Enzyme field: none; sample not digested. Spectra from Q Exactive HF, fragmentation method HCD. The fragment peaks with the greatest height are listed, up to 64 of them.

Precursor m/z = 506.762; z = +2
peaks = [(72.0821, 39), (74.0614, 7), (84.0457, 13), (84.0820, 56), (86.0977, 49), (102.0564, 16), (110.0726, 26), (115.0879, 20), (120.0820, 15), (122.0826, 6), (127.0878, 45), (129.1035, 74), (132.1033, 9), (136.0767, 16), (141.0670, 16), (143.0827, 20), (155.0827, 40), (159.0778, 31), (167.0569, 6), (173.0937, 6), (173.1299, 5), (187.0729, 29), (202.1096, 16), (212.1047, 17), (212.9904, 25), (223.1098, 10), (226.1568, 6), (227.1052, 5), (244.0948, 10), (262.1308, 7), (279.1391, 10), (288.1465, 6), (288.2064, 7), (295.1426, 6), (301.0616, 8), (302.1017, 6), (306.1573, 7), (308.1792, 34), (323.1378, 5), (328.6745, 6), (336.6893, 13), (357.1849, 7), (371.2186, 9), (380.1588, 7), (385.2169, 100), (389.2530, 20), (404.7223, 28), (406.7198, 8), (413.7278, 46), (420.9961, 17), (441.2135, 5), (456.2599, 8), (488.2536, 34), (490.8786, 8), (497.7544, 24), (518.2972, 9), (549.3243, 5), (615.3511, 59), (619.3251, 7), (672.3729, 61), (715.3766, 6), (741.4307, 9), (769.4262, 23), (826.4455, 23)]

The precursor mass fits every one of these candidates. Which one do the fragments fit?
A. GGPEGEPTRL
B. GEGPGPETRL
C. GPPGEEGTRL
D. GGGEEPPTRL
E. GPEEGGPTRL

Candidate B: GEGPGPETRL.

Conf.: very high
Peak annotations: immonium T (74.0614); immonium E-H2O (84.0457); immonium L/I (86.0977); immonium E (102.0564); GP-CO internal (127.0878); y1 (132.1033); GP internal (155.0827); a2 (159.0778); b2 (187.0729); GPG internal (212.1047); PE internal (227.1052); b3 (244.0948); y2 (288.2064); y5²⁺ (308.1792); b4-H2O (323.1378); y6²⁺ (336.6893); b5-H2O (380.1588); y7²⁺ (385.2169); y3 (389.2530); y8-H2O²⁺ (404.7223); y8²⁺ (413.7278); b9²⁺ (441.2135); precursor-H2O²⁺ (497.7544); y4 (518.2972); y5 (615.3511); y6 (672.3729); y7 (769.4262); y8 (826.4455)